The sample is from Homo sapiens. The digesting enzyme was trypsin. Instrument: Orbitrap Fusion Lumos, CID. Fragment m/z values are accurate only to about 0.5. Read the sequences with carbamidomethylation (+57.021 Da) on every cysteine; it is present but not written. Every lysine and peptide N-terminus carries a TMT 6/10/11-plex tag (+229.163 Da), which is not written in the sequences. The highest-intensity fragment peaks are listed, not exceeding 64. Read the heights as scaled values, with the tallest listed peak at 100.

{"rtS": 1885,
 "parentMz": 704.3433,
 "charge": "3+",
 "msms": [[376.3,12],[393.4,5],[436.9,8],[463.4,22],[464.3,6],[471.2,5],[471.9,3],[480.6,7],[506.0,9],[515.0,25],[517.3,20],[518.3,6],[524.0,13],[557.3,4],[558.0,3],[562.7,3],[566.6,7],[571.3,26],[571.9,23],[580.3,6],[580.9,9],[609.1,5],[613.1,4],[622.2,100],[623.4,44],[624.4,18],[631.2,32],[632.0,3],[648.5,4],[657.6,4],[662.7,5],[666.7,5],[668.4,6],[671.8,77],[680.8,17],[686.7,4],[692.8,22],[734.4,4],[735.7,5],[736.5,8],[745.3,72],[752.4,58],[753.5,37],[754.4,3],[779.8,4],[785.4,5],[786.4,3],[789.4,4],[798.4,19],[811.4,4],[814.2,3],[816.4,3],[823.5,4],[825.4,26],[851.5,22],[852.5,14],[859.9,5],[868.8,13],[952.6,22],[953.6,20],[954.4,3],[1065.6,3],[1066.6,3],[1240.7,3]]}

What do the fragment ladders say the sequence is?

The precursor at m/z 704.3433 with charge 3+ has a neutral mass of 2110.008 Da.

Reading the y ions from the C-terminus, with water plus a proton (19.018) as the start:
y1 376.3: +357.3 = K(+229.16)
y2 463.4: +87.1 = S
y3 623.4: +160.0 = C(+57.02)
y4 752.4: +129.0 = E
y5 851.5: +99.1 = V
y6 952.6: +101.1 = T
y7 1065.6: +113.0 = L/I
Remaining mass between the last y ion and MH+: 1045.4 = an open gap

For the b series, read from the N-terminus and start from a proton (1.007):
b(n) 517.3: +516.3 = a mass that would fit M + R, or T + W, after taking off the terminal +229.16
b(n) 648.5: +131.2 = M
b(n) 785.4: +136.9 = H

The complement of y 1065.6 lies 261.0 from b 785.4: a mass that would fit C(+57.02) + T, or F + N, or M(+15.99) + N

These steps get as far as [516.3]MH[261.0]LTVECSK, leaving the gaps open. I and L are not distinguished.

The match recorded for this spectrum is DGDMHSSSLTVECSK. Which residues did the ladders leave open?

Gap 516.3 -> (+229.16)-DGD (516.238)
Gap 261.0 -> SSS (261.096)
Peptide mass: 2110.008 Da (calculated).

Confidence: 99%
Interpreted peaks:
376.3  y1+
463.4  y2+
623.4  y3+
752.4  y4+
851.5  y5+
952.6  y6+
1065.6  y7+
517.3  b3+
648.5  b4+
785.4  b5+
524.0  b8++
580.3  b9++
631.2  b10++
680.8  b11++
745.3  b12++
868.8  b14++
734.4  y4-H2O+
515.0  b8-H2O++
464.3  y2+ iso1
518.3  b3+ iso1
624.4  y3+ iso1
753.5  y4+ iso1
786.4  b5+ iso1
852.5  y5+ iso1